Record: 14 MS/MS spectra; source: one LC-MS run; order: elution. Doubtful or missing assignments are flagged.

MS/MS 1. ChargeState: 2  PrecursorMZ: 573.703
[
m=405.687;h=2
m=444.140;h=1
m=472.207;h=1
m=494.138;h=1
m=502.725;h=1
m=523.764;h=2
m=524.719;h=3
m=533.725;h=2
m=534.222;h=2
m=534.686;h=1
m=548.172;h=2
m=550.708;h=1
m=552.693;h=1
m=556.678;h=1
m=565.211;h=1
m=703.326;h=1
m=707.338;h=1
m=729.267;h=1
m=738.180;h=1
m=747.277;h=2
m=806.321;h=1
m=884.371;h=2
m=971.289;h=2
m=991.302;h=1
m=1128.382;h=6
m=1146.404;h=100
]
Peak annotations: no ion series assigned
Hits: unassigned

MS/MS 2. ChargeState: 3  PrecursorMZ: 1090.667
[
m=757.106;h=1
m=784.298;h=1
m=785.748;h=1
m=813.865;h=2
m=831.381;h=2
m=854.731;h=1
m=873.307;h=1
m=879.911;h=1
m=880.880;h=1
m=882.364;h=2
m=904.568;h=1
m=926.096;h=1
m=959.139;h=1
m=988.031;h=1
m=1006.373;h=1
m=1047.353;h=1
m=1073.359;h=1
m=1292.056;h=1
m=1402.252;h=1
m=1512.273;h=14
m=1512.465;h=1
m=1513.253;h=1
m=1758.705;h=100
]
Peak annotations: no ion series assigned
Hits: no reliable match

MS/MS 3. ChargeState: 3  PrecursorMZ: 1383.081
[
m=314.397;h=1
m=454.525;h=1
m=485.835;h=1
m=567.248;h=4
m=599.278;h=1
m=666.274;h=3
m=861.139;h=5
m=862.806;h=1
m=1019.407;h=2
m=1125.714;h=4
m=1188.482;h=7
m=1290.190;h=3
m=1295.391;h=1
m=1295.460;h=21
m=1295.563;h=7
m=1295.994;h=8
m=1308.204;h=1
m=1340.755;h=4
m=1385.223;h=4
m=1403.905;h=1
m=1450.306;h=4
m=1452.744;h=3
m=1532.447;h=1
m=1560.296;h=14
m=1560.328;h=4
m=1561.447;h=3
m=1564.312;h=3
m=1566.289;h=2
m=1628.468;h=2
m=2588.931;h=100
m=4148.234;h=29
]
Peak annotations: no ion series assigned
Hits: not identified

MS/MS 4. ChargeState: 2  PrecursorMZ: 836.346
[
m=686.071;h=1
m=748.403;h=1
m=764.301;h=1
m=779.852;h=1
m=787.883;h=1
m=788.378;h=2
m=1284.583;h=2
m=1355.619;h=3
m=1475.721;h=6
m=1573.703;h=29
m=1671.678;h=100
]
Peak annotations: no ion series assigned
Hits: unknown

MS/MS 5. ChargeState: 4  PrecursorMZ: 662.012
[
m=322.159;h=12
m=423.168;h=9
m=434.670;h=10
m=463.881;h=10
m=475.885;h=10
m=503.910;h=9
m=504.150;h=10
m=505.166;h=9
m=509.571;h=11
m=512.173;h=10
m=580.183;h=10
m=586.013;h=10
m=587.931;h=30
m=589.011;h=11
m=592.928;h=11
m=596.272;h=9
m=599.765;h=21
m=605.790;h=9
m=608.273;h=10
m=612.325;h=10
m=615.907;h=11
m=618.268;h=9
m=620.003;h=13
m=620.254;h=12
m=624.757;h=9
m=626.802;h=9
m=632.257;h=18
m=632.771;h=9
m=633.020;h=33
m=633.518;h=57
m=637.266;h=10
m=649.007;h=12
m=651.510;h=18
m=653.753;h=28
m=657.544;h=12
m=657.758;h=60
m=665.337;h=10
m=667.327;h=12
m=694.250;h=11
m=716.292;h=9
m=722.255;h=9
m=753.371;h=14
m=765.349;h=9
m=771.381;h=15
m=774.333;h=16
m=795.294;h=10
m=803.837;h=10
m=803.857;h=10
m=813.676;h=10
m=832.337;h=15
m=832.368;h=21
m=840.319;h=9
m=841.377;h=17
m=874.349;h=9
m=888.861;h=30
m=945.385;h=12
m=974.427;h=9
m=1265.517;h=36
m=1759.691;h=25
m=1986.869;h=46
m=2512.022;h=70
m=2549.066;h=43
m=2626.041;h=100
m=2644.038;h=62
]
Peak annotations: no ion series assigned
Hits: unknown

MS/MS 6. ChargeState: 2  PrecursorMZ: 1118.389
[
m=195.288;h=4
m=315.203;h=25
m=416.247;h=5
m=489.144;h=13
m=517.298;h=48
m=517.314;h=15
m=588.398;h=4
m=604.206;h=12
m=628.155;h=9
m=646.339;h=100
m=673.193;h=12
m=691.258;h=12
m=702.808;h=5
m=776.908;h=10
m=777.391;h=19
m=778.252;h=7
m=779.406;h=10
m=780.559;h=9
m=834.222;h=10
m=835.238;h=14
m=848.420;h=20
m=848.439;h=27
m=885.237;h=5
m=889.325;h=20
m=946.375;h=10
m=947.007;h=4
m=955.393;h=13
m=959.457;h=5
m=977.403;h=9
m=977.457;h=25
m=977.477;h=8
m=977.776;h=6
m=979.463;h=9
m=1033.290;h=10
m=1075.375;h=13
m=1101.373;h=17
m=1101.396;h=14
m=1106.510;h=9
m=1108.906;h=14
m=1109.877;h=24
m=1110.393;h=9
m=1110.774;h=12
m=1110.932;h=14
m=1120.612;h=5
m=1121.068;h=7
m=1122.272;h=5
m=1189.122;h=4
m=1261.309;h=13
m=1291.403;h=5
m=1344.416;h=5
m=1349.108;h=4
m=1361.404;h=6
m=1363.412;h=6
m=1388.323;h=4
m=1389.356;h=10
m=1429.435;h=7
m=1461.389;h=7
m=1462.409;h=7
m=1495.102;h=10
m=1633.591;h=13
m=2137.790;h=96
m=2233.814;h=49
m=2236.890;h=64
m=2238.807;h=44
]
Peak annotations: no ion series assigned
Hits: no confident match

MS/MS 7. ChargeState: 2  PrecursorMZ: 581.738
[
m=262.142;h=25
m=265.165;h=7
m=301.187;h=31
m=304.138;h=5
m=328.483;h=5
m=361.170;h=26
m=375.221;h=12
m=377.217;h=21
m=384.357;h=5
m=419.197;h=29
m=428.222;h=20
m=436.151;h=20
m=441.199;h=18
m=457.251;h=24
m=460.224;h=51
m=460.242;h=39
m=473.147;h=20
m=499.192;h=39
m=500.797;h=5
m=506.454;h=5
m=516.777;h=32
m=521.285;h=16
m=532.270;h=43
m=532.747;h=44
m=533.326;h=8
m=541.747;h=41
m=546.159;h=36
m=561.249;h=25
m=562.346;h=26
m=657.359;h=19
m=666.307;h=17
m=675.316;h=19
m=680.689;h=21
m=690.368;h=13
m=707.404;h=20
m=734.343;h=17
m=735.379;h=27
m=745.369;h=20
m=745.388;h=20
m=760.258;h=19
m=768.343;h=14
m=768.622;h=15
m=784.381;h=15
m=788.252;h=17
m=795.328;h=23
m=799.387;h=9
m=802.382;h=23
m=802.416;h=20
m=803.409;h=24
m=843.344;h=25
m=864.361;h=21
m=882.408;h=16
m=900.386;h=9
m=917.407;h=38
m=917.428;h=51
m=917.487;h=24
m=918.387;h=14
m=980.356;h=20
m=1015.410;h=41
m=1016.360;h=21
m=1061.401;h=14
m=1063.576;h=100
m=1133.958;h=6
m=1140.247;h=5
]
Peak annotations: no ion series assigned
Hits: unassigned

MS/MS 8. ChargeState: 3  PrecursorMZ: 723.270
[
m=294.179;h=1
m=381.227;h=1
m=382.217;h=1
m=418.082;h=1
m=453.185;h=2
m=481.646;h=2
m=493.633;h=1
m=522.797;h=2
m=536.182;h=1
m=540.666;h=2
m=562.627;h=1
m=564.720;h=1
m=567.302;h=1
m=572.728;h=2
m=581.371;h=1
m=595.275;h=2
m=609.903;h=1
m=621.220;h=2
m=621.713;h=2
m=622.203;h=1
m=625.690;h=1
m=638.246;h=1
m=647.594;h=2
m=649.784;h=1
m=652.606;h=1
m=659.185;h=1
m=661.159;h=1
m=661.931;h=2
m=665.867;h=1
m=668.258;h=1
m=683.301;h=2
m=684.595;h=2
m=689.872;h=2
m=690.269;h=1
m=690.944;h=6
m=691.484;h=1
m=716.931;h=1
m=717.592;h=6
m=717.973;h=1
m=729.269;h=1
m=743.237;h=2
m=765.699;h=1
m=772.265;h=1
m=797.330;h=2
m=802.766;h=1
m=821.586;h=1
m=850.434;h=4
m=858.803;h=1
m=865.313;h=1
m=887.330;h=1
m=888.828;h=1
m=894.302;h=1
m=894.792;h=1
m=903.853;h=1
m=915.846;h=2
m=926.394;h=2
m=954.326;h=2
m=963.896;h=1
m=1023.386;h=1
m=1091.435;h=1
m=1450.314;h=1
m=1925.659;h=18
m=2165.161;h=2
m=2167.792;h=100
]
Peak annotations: no ion series assigned
Hits: no reliable match

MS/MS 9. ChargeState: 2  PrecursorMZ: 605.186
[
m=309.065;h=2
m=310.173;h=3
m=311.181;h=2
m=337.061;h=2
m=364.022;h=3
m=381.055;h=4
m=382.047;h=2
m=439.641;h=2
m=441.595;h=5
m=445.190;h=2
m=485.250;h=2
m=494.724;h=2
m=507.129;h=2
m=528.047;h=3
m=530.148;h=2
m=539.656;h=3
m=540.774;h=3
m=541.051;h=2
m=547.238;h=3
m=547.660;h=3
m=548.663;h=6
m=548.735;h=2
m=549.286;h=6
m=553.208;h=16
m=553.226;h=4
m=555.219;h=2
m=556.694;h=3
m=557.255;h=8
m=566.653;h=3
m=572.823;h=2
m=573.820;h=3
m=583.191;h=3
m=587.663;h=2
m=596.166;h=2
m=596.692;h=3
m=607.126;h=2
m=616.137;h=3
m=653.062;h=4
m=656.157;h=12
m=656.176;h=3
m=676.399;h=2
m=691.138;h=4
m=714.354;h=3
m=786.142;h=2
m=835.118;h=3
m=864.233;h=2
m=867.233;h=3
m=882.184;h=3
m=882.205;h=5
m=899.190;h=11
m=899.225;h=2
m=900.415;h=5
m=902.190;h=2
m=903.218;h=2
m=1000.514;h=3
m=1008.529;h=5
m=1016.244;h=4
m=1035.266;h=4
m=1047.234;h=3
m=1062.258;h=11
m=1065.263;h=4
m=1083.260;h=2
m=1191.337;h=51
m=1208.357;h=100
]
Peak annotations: no ion series assigned
Hits: unidentified

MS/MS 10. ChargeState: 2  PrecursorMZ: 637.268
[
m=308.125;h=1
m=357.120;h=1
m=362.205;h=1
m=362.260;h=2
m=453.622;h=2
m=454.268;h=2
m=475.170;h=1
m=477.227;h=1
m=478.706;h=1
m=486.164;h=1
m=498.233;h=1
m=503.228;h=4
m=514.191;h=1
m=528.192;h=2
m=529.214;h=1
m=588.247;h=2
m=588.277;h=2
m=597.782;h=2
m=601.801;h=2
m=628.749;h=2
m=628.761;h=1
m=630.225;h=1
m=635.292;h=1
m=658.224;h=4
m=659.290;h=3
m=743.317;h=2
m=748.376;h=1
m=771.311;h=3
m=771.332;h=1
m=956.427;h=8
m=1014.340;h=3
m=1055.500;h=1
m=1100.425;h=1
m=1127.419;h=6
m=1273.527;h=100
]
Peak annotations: no ion series assigned
Hits: no peptide assigned

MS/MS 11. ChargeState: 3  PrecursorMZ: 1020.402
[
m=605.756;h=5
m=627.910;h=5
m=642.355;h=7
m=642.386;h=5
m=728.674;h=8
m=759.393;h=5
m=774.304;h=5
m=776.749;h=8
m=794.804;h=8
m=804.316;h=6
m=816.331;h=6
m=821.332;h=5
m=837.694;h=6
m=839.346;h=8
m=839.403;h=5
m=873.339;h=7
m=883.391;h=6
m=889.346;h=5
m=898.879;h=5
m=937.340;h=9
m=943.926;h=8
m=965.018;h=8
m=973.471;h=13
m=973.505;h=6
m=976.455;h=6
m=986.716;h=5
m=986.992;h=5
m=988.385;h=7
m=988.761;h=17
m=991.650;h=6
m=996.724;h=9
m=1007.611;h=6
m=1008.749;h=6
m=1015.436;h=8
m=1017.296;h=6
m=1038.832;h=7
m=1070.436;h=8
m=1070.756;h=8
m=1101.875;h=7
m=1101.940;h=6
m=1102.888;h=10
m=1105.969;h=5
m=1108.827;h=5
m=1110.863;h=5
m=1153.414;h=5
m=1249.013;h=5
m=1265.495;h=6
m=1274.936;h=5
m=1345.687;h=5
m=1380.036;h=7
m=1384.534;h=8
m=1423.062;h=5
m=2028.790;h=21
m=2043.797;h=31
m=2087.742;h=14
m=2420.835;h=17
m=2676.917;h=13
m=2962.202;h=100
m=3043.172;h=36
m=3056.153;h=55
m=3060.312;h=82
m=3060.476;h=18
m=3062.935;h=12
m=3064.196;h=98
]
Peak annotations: no ion series assigned
Hits: unidentified

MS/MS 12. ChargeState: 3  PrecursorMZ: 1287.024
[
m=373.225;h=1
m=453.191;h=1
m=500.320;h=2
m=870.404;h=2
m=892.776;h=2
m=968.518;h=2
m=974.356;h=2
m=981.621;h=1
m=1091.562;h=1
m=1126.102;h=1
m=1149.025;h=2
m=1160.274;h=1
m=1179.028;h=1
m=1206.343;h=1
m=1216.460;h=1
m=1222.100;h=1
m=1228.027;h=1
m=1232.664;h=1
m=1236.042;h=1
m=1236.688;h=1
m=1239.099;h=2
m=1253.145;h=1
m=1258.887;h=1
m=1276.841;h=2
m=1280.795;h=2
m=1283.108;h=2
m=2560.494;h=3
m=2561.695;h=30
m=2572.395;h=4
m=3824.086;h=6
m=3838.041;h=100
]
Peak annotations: no ion series assigned
Hits: not identified

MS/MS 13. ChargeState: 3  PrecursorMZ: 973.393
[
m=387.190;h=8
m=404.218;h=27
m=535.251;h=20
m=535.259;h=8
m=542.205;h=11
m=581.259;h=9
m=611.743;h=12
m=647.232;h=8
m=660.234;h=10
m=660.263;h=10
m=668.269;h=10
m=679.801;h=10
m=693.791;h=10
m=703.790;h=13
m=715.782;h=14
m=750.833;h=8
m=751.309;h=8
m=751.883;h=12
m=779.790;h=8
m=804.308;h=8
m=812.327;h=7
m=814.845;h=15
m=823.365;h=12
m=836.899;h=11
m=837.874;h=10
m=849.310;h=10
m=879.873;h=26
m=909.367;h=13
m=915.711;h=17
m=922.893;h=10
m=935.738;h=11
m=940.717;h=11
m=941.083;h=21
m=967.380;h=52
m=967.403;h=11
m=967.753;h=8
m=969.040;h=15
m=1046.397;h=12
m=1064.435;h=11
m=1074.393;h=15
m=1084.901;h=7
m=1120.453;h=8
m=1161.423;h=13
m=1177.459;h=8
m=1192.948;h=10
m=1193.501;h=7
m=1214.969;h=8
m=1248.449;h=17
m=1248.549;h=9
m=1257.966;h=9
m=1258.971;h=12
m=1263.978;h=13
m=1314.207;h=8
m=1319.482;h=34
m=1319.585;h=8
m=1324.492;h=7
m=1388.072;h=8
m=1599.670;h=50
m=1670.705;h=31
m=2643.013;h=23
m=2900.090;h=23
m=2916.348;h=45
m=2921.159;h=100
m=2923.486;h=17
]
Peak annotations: no ion series assigned
Hits: unknown

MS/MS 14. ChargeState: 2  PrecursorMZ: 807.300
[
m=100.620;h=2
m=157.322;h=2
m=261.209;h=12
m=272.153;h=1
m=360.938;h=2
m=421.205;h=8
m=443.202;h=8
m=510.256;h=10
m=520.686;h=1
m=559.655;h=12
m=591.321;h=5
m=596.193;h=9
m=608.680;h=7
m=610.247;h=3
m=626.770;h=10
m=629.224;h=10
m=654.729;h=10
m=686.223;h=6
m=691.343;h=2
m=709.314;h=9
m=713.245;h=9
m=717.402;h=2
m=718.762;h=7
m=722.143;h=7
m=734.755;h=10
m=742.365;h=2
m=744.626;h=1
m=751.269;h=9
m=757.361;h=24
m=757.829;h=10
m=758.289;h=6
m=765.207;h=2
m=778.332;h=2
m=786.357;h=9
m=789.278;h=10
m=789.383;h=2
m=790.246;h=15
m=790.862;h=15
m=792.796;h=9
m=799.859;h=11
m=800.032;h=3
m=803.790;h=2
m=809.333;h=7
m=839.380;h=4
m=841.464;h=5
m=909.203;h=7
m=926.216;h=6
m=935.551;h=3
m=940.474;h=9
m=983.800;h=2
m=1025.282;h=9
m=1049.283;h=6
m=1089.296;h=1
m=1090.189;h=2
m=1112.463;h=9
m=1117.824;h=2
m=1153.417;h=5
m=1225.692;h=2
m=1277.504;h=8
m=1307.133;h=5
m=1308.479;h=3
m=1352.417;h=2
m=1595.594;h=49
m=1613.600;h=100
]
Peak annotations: no ion series assigned
Hits: unidentified

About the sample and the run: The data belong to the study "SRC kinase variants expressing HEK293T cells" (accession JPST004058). Source organism: Homo sapiens. Sample conditions: strain: HEK293T; material: cell lysate; extract: TiO2 phosphopeptide enrichment. Peptides were generated by digestion with trypsin.